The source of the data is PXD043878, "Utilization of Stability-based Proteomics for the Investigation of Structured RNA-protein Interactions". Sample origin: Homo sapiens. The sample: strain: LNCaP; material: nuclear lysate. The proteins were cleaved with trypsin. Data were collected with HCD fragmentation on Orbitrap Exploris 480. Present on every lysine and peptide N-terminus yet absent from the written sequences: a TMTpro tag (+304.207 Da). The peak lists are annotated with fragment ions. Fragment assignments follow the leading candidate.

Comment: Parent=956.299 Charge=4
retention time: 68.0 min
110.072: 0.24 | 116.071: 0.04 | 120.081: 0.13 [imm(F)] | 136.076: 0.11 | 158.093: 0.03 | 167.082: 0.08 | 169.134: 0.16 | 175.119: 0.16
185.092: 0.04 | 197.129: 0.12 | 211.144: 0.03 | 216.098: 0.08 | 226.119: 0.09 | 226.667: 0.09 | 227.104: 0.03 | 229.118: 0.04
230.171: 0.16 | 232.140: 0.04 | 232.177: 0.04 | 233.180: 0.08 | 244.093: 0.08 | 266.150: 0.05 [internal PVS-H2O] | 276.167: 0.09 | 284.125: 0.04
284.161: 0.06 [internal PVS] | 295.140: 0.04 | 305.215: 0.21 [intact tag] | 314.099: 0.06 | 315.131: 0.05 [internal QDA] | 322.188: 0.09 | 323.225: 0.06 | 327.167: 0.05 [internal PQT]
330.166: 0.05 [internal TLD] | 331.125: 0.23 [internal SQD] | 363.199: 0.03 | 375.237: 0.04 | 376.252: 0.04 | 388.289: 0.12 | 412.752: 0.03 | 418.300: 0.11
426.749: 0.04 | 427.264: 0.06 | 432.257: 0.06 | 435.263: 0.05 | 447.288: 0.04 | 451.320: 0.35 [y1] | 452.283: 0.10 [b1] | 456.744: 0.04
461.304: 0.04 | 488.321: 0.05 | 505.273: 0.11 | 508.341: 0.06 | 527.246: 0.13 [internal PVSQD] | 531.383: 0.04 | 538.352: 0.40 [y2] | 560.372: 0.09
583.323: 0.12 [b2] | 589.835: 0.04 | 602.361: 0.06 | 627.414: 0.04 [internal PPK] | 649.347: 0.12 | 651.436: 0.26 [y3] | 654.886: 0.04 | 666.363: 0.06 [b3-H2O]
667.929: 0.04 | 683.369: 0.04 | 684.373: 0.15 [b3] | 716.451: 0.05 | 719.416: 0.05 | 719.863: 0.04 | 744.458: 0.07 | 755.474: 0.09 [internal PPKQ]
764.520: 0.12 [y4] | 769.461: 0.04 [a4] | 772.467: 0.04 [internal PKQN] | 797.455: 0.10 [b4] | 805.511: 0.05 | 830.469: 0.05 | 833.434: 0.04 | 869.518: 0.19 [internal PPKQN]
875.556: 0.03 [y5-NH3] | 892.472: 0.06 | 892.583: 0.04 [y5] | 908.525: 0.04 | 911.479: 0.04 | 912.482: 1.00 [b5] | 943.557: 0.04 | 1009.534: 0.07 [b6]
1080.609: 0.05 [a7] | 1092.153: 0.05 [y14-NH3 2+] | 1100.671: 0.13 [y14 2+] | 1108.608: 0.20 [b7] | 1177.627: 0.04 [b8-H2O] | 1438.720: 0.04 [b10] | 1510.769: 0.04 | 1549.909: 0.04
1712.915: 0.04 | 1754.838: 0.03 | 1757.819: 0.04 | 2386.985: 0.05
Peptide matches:
  FMTLDPVSQDALPPKQNPQTLQLISK, 99%
Elemental formula: C154[13C]21H288N36[15N]6O49S | Theoretical neutral mass: 3821.1583 Da | Share of listed intensity explained: 52% | Bond coverage: 14 of 25 | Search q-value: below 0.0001 | Protein: Mediator of RNA polymerase II transcription subunit 17 (MED17, Q9NVC6) | Order taken from the database: S8-D10, A11-L12, P13-L21